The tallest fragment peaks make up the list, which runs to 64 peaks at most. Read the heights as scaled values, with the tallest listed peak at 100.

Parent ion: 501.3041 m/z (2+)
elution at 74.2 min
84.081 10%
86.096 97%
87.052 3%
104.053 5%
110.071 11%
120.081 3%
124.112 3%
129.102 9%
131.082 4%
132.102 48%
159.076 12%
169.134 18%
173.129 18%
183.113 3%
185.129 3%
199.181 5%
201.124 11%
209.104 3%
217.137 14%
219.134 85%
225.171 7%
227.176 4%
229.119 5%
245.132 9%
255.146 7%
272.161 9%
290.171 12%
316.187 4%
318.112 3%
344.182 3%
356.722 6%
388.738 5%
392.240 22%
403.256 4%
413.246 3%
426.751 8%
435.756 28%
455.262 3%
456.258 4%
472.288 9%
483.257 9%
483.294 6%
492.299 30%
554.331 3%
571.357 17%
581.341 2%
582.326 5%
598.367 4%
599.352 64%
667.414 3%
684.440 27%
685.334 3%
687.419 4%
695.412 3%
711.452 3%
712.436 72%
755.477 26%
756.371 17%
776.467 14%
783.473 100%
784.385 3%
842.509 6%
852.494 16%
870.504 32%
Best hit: KAVSNVIASL
How sure: 40%
Close rivals: RLTEVIASI [25%]; RITEVLASL [25%]
Observed mass: 1000.594 Da
Ions assigned (first sequence): [(84.081, "imm K-NH3"), (86.096, "imm L/I"), (131.082, "internal AS-CO"), (132.102, "y1"), (159.076, "internal AS"), (183.113, "b2-NH3"), (185.129, "internal IA"), (201.124, "y2-H2O"), (219.134, "y2"), (272.161, "y3-H2O"), (290.171, "y3"), (356.722, "b7^2+"), (392.240, "b8^2+"), (403.256, "y4"), (426.751, "b9-H2O^2+"), (435.756, "b9^2+"), (483.257, "b5-NH3"), (492.299, "precursor-H2O^2+"), (571.357, "a6"), (581.341, "b6-H2O"), (582.326, "b6-NH3"), (599.352, "b6"), (684.440, "a7"), (695.412, "b7-NH3"), (712.436, "b7"), (755.477, "a8"), (783.473, "b8"), (842.509, "a9"), (852.494, "b9-H2O"), (870.504, "b9")]

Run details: The biological material was derived from Homo sapiens. The sample: run type: fraction series; strain: SK-N-MC expressing HLA-A*02:01; material: cells; health: Ewing sarcoma; treatment: interferon gamma; dose: 100 IU/mL; time: 24 h; extract: HLA class I peptides (bb7.2 immunoprecipitation); fraction: 6. Take into account that no protease digestion was applied to these peptides. Acquisition: HCD on Orbitrap Fusion.